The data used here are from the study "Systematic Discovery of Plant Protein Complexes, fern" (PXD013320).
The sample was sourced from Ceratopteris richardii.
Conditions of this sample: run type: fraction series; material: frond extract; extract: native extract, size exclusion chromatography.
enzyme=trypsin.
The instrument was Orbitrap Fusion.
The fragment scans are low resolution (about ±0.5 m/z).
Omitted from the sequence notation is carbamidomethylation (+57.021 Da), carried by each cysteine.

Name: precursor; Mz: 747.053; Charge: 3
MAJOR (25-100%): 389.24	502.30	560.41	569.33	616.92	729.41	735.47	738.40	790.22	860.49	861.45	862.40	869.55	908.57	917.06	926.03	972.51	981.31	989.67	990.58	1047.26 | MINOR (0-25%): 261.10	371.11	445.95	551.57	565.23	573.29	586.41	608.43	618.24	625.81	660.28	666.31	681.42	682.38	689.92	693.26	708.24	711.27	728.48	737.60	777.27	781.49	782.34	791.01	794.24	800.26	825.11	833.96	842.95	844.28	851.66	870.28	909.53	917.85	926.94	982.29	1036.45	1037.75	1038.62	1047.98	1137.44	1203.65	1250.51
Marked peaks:
| m/z | ion |
|---|---|
| 261.10 | y2+ |
| 389.24 | y3+ |
| 502.30 | y4+ |
| 560.41 | b11-H2O++ |
| 569.33 | b11++ |
| 573.29 | y5+ |
| 616.92 | b12-H2O++ |
| 625.81 | b12++ |
| 660.28 | y6+ |
| 666.31 | y12++ |
| 689.92 | b13++ |
| 708.24 | b7+ |
| 729.41 | y7-H2O+ |
| 781.49 | b15-H2O++ |
| 825.11 | b16-H2O++ |
| 833.96 | b16++ |
| 860.49 | b17-H2O++ |
| 861.45 | y8+ |
| 862.40 | y8+ M+1 |
| 869.55 | b17++ |
| 908.57 | b9+ |
| 917.06 | b18-H2O++ |
| 926.03 | b18++ |
| 972.51 | y9-NH3+ |
| 989.67 | y9+ or b19++ |
| 1036.45 | b10+ |
| 1047.26 | b20++ |
| 1137.44 | b11+ |
| 1203.65 | y11+ |
Peptide: HVNATNASIQTLQNSSALQNK
Match probability: 0.99
Modified residues: none
Chemical formula: C92H155N31O34
Calculated mass: 2238.1353 Da
Matched intensity: 60%
Bond coverage: 12 of 20
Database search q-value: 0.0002
Protein's organism: Ceratopteris richardii
Residues whose order the peaks leave open: H1-A7, S8-I9, N14-S15